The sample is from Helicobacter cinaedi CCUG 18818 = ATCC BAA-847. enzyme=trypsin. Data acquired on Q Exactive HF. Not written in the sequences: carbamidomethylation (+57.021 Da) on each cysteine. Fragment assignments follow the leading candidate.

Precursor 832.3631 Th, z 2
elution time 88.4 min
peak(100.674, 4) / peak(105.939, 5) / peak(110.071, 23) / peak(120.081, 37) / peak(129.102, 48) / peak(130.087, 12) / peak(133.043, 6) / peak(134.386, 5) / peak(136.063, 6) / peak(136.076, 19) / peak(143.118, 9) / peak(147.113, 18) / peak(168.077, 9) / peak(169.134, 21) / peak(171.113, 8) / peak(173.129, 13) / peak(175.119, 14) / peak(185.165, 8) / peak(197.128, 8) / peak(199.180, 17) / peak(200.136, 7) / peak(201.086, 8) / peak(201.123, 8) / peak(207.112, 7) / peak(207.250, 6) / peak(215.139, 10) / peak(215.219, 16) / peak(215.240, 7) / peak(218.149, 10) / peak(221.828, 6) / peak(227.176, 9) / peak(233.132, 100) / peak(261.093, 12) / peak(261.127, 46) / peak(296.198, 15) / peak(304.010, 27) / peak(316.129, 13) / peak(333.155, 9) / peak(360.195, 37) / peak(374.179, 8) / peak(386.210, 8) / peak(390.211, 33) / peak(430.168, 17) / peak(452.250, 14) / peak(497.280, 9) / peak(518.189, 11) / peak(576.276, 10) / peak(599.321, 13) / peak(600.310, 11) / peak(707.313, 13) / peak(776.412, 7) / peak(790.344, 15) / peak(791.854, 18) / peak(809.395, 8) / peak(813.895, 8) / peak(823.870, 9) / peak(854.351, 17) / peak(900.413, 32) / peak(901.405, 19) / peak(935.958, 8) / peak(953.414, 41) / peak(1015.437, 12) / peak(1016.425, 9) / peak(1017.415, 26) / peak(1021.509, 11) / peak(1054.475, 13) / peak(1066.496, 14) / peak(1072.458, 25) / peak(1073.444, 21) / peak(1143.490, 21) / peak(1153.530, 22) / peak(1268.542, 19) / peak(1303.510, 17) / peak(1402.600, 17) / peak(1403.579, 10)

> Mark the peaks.
175.119 -> y1 +R, 390.211 -> y4 +SGA, 576.276 -> y6 +AD, 707.313 -> y7 +M, 854.351 -> y8 +M[Oxidation], 1017.415 -> y9 +Y, 333.155 -> b3 +QGF, 953.414 -> y9-CH4SO, 1066.496 -> y10-CH4SO, 1153.530 -> y11-CH4SO, 168.077 -> b2-H2O, 316.129 -> b3-NH3, 430.168 -> b4-NH3, 120.081 -> immonium F, 136.076 -> immonium Y

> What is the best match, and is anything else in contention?
QGFNSIYM[Oxidation]MADSGAR
Estimated probability: 95%
Other contenders: none

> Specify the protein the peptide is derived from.
Multifunctional fusion protein (rpoB, A0ABN0B7Z4), residues 2082 to 2096.

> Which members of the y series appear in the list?
y1, y4, y6, y7, y8 and y9.

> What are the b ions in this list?
b3.

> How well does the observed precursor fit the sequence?
The computed m/z is 832.3638; the error is therefore -0.8 ppm.